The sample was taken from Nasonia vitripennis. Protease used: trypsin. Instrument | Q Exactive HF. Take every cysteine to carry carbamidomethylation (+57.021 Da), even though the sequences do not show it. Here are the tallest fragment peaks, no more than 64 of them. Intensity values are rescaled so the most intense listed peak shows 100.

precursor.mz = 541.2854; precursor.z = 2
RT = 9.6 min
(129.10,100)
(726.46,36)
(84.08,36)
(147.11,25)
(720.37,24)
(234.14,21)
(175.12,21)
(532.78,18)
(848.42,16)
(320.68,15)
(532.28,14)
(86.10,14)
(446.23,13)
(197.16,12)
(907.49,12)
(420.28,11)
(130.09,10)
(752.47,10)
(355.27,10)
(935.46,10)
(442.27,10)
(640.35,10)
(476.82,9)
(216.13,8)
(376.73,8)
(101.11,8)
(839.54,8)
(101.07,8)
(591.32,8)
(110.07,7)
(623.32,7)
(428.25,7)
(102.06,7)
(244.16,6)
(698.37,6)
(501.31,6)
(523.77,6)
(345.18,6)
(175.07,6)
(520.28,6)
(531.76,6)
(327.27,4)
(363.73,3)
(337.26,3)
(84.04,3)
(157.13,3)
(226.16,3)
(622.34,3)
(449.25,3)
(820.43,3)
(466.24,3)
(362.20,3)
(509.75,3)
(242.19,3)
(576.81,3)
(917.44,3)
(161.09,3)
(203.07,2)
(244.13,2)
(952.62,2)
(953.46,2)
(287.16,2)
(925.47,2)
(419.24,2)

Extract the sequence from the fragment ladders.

Precursor neutral mass is 1080.556 Da (m/z 541.2854, charge state 2+).

y ladder from the C-terminus, baseline water + proton = 19.018:
y1 147.11: +128.09 = K
y2 234.14: +87.03 = S
y3 362.20: +128.06 = Q
y? 925.47: +563.27 = a gap, not read here
From: last y ion; to: whole peptide (MH+); difference: 156.09 = R

In the b series, reading runs from the N-terminus and begins at a proton (1.007):
b? 419.24: +418.23 = a gap, not read here
b? 520.28: +101.04 = T
b? 591.32: +71.04 = A
b? 720.37: +129.05 = E
b? 848.42: +128.05 = Q
b? 935.46: +87.04 = S
Delta mass, final b ion to full peptide (MH+ minus water): 128.09 = K

From b 419.24, y 925.47 and the neutral mass: 262.14 = a gap, perhaps V + Y

From these steps alone: R<gap 262.14>TAEQSK.

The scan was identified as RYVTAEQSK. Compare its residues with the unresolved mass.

262.14 = YV (calculated 262.132)
Calculated mass 1080.556 Da; observed 1080.556 Da.

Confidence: 0.99
Annotation:
  147.11 y1+
  234.14 y2+
  362.20 y3+
  925.47 y8+
  419.24 b3+
  520.28 b4+
  591.32 b5+
  720.37 b6+
  848.42 b7+
  935.46 b8+
  129.10 y1-H2O+
  130.09 y1-NH3+
  216.13 y2-H2O+
  345.18 y3-NH3+
  287.16 b5-H2O++
  917.44 b8-H2O+
  820.43 a7+
  532.28 prec-H2O++
  532.78 prec-NH3++
  84.04 immonium E-H2O
  84.08 immonium K-NH3
  101.07 immonium Q
  101.11 immonium K
  102.06 immonium E
Probably mixed in: KILPKPTRK/2 at m/z 540.87, with b2+ 242.19, b3+ 355.27, y4+ 501.31, y6+ 726.46, y7+ 839.54, y8+ 952.62